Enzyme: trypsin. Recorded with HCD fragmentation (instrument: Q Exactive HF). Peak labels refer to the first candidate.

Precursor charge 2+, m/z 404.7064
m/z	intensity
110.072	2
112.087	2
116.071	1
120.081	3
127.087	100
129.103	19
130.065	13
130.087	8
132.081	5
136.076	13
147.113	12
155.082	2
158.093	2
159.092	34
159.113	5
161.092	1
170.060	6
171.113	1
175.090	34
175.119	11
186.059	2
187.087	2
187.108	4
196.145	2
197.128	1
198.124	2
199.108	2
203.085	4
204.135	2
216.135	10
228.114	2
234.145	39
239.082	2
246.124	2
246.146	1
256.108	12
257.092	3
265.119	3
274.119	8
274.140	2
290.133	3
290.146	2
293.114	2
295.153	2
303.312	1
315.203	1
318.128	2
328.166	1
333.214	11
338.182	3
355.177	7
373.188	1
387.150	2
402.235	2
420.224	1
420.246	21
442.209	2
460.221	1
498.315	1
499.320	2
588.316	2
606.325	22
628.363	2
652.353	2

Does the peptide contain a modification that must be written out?
Negative.

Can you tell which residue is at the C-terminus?
Lysine, K.

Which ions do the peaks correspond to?
- y1 +K, 147.11
- y2 +S, 234.15
- y3 +V, 333.21
- y4 +S, 420.25
- y5 +W, 606.33
- b2 +AM, 203.09
- y1-H2O, 129.10
- y1-NH3, 130.09
- y2-H2O, 216.14
- y3-H2O, 315.20
- y4-H2O, 402.24
- y5-H2O, 588.32
- y5-NH3(2+), 295.15
- a2, 175.09
- int SV-CO, 159.11
- int SV, 187.11
- int WS-CO, 246.12
- int WS-H2O, 256.11
- int WS, 274.12
- int SVS, 274.14
- int MW-CO, 290.13
- int MW, 318.13
- int WSV-H2O, 355.18
- int WSV, 373.19
- int WSVS, 460.22
- immonium W, 159.09

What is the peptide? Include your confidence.
AMWSVSK
Reliability: confident

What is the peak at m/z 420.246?
What appears at m/z 420.246 is y4, namely the last 4 residues (SVSK), charge 1+.

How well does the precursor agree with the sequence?
The error is +4.1 ppm, given a calculated m/z of 404.7047.

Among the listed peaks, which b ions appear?
b2.

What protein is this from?
BPI fold-containing family B member 1 (Bpifb1, Q61114), residues 458 to 464.